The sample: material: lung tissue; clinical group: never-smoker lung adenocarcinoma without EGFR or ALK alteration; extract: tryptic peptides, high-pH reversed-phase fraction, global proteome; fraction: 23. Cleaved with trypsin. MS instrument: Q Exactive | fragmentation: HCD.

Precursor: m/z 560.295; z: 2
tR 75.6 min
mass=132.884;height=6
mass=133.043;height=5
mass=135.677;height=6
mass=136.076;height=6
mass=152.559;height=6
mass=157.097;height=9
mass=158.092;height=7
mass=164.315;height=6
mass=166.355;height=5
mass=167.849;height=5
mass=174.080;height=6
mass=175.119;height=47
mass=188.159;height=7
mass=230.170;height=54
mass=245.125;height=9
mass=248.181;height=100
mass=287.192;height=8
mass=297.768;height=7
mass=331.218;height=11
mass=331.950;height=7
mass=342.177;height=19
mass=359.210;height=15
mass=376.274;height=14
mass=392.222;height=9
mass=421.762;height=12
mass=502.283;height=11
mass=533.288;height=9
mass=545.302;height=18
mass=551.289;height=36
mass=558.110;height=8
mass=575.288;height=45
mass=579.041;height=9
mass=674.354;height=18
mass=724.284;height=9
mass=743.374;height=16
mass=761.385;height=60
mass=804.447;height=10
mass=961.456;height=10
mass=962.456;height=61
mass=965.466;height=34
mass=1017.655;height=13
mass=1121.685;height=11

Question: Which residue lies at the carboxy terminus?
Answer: R = arginine.

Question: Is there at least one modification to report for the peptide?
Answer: Yes, a TMT 6/10/11-plex tag on the N-terminus.

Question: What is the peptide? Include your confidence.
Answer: [TMT6plex]-ESEVSPSR [0.95]

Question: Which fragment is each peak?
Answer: y1-NH3 = 158.092, y1 = 175.119, whole tag = 230.170, y2-NH3 = 245.125, a1 = 331.218, y3-NH3 = 342.177, b1 = 359.210, y5 = 545.302, precursor-H2O++ = 551.289, b3 = 575.288, b4 = 674.354, b5-H2O = 743.374, b5 = 761.385

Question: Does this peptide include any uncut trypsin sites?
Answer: None were missed.

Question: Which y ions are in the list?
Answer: y1 and y5.